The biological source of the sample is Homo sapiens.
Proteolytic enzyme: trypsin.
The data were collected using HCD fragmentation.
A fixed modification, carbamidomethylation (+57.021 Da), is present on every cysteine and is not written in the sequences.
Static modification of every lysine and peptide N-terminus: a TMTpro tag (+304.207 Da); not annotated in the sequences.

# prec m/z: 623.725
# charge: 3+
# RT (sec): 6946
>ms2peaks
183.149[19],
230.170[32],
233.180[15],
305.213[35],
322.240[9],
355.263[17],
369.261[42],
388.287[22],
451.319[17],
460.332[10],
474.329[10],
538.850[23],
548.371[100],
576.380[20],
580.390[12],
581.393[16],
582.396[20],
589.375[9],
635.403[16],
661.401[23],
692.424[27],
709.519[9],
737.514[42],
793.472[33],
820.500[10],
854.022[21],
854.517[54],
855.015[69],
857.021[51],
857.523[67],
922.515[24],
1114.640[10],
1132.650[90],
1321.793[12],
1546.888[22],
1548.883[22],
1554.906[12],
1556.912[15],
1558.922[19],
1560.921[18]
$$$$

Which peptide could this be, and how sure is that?
KPIETGSPK (0.99)

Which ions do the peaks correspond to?
548.371 is y2 | 1132.650 is y8 | 369.261 is b1 2+ | 737.514 is b1 | 305.213 is intact tag | 793.472 is y5 | 692.424 is y4 | 922.515 is y6 | 661.401 is b7 2+ | 538.850 is b4 2+ | 451.319 is y1 | 635.403 is y3 | 1321.793 is b7 | 474.329 is b3 2+ | 1114.640 is y8-H2O | 709.519 is a1 | 589.375 is b5 2+

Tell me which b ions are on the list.
b1, b3, b4, b5 and b7.